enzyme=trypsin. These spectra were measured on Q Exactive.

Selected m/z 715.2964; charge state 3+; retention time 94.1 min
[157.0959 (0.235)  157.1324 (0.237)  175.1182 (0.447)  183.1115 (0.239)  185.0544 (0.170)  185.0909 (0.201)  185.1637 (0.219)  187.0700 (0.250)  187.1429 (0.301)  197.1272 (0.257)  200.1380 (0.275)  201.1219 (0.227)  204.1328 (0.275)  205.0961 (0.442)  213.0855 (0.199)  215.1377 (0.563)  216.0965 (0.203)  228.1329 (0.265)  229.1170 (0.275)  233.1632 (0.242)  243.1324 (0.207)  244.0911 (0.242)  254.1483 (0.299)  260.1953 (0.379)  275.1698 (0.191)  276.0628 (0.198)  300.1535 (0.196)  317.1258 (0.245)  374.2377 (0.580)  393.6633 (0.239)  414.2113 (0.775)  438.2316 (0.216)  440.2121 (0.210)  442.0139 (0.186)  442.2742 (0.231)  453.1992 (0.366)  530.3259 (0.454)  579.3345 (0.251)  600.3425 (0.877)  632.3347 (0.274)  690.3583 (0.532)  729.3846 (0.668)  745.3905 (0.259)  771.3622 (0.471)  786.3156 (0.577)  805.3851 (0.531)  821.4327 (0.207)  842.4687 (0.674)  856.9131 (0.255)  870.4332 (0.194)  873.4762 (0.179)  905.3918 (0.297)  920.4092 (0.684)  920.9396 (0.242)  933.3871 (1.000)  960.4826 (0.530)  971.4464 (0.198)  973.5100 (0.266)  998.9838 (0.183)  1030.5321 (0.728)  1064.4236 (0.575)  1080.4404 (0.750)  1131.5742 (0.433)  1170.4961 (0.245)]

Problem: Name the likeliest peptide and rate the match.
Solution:
* LYHPDC[Carbamidomethyl]FMC[Carbamidomethyl]DDC[Carbamidomethyl]GVNLK	99%

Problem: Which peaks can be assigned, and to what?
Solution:
y2: 260.1953
y3: 374.2377
y5: 530.3259
y6: 690.3583
y7: 805.3851
y8: 920.4092
y9: 1080.4404
b3: 414.2113
b6: 786.3156
b6++: 393.6633
b7: 933.3871
b8: 1064.4236
a7: 905.3918
int C[Carbamidomethyl]GV: 317.1258

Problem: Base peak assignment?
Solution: At m/z 933.3871 the ion is b7, which denotes the first 7 residues (LYHPDCF), charge 1+.

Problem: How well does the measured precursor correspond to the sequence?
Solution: Error +2.0 ppm vs. calculated m/z 715.2950.

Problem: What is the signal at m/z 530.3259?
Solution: Ion y5 is the peak at m/z 530.3259: the last 5 residues (GVNLK), charge 1+.

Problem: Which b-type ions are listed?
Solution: b3, b6, b7 and b8.